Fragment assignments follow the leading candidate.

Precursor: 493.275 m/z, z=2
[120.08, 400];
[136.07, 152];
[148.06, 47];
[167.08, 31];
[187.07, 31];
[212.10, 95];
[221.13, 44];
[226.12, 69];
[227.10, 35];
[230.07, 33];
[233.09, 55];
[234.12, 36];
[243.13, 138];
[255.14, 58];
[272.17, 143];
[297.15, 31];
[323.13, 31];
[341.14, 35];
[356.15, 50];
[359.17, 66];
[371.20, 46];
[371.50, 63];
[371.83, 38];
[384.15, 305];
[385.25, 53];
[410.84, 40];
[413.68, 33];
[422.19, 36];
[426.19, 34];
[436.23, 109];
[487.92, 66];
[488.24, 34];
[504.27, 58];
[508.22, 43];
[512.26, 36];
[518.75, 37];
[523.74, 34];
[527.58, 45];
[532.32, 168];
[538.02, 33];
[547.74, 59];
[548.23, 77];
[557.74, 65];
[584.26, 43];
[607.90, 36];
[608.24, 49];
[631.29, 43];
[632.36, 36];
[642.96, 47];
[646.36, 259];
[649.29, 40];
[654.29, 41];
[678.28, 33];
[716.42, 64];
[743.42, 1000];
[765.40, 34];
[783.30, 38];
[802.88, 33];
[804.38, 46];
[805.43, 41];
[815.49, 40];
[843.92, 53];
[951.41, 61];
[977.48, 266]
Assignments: 272.17 = y2 | 385.25 = y3 | 532.32 = y4 | 646.36 = y5 | 743.42 = y6 | 243.13 = b2 | 255.14 = y2-NH3 | 436.23 = b4-H2O | 584.26 = b5-NH3 | 323.13 = internal EPN-H2O | 341.14 = internal EPN | 359.17 = internal PNF | 120.08 = immonium F
Best match: IEPNFIPR
Match confidence: 99%
Formula: C46H72N12O12
Explained intensity: 46%
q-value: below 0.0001
Protein: Exosome complex component Rrp42 (rrp42, A0A1R4A5G2)
Protein's organism: Cuniculiplasma divulgatum
Residues whose order the peaks leave open: I1-E2, P7-R8

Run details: Sampled organism(s): Cuniculiplasma divulgatum. The study asks how the acidophilic archaeon Cuniculiplasma divulgatum responds to a short cold shock. Triplicate exponential cultures grown at 37 °C were split; one half was placed at 0 °C for 3 h while the other half stayed at 37 °C, and intracellular proteomes were compared by label-free quantification. Conditions of this sample: strain: S5 (JCM 30642T); material: cells; medium: modified DSMZ medium 88. The proteins had been digested by trypsin.